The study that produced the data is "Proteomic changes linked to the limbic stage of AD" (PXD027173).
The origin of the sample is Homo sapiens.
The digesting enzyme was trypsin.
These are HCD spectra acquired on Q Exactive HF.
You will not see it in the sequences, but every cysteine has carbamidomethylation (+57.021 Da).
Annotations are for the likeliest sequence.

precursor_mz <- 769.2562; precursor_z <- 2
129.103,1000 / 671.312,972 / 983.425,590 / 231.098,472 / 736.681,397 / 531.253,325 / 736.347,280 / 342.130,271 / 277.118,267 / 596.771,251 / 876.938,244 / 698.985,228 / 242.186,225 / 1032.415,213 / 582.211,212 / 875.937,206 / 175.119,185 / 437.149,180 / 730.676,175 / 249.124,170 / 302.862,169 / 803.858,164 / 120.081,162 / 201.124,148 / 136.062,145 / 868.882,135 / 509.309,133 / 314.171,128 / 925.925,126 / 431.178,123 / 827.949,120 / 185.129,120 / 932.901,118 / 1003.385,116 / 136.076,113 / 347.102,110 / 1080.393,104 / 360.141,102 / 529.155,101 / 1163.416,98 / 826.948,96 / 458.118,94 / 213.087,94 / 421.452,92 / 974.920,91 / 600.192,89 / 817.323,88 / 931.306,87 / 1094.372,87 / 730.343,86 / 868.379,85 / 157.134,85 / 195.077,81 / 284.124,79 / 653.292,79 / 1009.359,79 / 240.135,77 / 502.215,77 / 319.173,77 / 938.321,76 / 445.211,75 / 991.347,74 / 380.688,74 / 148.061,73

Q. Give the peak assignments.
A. y1 = 148.06, y3 = 458.12, y4 = 529.16, y5 = 600.19, b2 = 277.12, b3 = 437.15, b8 = 938.32, b9 = 1009.36, b10 = 1080.39, y2-H3PO4 = 231.10, y3-H3PO4 = 360.14, y4-H3PO4 = 431.18, y5-H3PO4 = 502.22, y8-H3PO4 = 817.32, y10-H3PO4 = 1003.39, y11-H3PO4 = 1163.42, b9-H2O = 991.35, a2 = 249.12, internal ECG = 347.10, immonium F = 120.08

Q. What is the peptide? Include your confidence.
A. FECGEGEEAAET[Phospho]E
Confidence: very strong, 99%

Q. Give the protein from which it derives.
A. Elongation factor Ts, mitochondrial (TSFM, P43897), residues 313 to 325.

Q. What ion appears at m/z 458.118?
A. The peak at m/z 458.118 belongs to y3, i.e. the last 3 residues (ETE), charge 1+.